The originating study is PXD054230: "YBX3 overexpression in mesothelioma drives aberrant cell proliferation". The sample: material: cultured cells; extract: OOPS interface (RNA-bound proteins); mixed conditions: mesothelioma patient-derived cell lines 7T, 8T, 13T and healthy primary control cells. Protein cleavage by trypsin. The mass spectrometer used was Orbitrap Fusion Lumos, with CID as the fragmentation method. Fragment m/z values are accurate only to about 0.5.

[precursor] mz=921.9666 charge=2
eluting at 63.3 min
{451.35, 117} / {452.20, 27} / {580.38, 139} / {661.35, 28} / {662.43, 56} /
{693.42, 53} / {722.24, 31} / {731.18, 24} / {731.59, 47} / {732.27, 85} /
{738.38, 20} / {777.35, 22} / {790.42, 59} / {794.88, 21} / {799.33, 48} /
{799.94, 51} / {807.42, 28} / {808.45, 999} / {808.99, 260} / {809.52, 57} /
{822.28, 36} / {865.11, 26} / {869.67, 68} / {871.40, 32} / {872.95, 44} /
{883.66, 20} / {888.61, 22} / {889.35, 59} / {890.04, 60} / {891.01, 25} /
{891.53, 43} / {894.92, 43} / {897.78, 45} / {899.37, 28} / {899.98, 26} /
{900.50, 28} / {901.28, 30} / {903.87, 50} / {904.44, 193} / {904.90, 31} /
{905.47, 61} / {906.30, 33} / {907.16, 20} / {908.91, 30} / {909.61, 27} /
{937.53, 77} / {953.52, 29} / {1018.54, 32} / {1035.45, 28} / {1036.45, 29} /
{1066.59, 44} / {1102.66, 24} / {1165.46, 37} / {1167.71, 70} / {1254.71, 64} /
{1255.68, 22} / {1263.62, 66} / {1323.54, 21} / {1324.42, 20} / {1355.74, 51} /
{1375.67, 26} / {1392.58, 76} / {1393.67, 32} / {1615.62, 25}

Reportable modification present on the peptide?
Yes, the peptide has a TMTpro tag on K13.

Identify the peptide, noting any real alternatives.
NLPYTSTEEDLEK[TMTpro]
Estimated probability: 99%

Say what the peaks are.
451.35 → y1
452.20 → y1 M+1
580.38 → y2
693.42 → y3
777.35 → b7
790.42 → y4-H2O
808.45 → y4
865.11 → y12^2+
889.35 → b8-NH3
937.53 → y5
1018.54 → b9-NH3
1035.45 → b9
1066.59 → y6
1167.71 → y7
1254.71 → y8
1255.68 → y8 M+1
1263.62 → b11
1355.74 → y9
1375.67 → b12-NH3
1392.58 → b12
1393.67 → b12 M+1

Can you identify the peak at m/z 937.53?
m/z 937.53 is identified as y5, representing the last 5 residues (EDLEK), charge 1+.